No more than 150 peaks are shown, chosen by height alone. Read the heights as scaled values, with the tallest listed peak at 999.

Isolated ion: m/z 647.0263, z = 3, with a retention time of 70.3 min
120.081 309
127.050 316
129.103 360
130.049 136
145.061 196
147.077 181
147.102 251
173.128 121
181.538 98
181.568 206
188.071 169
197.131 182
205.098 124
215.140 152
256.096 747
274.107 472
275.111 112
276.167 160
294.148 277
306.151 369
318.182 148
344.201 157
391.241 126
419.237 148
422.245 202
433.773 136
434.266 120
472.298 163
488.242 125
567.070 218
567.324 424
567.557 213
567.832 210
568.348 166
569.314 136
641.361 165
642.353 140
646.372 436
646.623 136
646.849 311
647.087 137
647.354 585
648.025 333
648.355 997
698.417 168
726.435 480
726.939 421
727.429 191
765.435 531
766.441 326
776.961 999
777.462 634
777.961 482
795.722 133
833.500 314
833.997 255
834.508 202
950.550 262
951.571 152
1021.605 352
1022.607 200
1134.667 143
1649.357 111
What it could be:
* GSEITGFLLAGKPVFKFQ [very high]
Modifications: none
Chemical formula: C93H143N21O24
Precursor mass error: -2.3 ppm
Share of listed intensity explained: 60%
Backbone bonds with an ion: 12 of 17
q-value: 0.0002
From protein: Secretoglobin family 1D member 1 (SCGB1D1, O95968)
Protein positions: 28-45
Protein's organism: Homo sapiens
Measured neutral mass: 1938.057 Da
Order not shown by the fragments: G1-S2, G6-L8, G11-K12, P13-V14
Interpreted peaks: 147.077 [y1], 294.148 [y2], 422.245 [y3], 569.314 [y4], 765.435 [y6], 950.550 [y8], 1021.605 [y9], 1134.667 [y10], 567.832 [y10^2], 726.435 [y13^2], 776.961 [y14^2], 833.500 [y15^2], 145.061 [b2], 274.107 [b3], 488.242 [b5], 130.049 [y1-17], 127.050 [b2-18], 256.096 [b3-18], 641.361 [parent-17^3], 197.131 [int(PV)], 205.098 [int(GF)], 215.140 [int(IT)], 306.151 [int(TGF)], 318.182 [int(GFL)], 344.201 [int(PVF)], 472.298 [int(KPVF)], 120.081 [immonium F], 275.111 [b3 13C], 726.939 [y13^2 13C], 766.441 [y6 13C], 777.462 [y14^2 13C], 777.961 [y14^2 13C2], 833.997 [y15^2 13C], 1022.607 [y9 13C]

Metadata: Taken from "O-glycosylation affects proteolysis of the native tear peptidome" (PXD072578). Sample from Homo sapiens. The sample: material: tear fluid; extract: endogenous peptides (10 kDa filtrate). Measurement was carried out with no protease digestion. The instrument was Orbitrap Eclipse, and the fragmentation method was HCD.